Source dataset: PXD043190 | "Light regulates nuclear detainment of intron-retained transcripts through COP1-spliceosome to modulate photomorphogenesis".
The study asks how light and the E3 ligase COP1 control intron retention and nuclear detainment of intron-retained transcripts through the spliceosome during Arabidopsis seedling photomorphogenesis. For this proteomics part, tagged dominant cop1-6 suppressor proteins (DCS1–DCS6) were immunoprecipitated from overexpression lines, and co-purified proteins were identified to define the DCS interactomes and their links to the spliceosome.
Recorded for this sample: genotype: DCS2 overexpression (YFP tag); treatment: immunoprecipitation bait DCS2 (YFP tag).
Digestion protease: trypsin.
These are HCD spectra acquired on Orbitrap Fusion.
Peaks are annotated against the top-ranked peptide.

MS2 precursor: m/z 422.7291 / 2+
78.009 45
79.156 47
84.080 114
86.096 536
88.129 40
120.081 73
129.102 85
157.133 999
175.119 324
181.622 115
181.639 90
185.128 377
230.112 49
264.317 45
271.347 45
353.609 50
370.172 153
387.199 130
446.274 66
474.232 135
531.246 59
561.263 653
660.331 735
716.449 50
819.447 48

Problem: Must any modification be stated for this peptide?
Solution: None.

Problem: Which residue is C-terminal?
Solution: That is arginine (R).

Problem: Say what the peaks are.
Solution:
y1 +R: 175.12
y3 +PD: 387.20
y4 +S: 474.23
y5 +S: 561.26
y6 +V: 660.33
b2 +AI: 185.13
y3-NH3: 370.17
a2: 157.13
imm L/I: 86.10

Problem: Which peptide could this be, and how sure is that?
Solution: AIVSSPDR, probability 0.99

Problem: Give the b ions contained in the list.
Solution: b2.

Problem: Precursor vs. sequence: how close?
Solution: Expected m/z 422.7298; deviation -1.6 ppm.

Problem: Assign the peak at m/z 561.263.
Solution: The peak at m/z 561.263 is y5: the last 5 residues (SSPDR), charge 1+.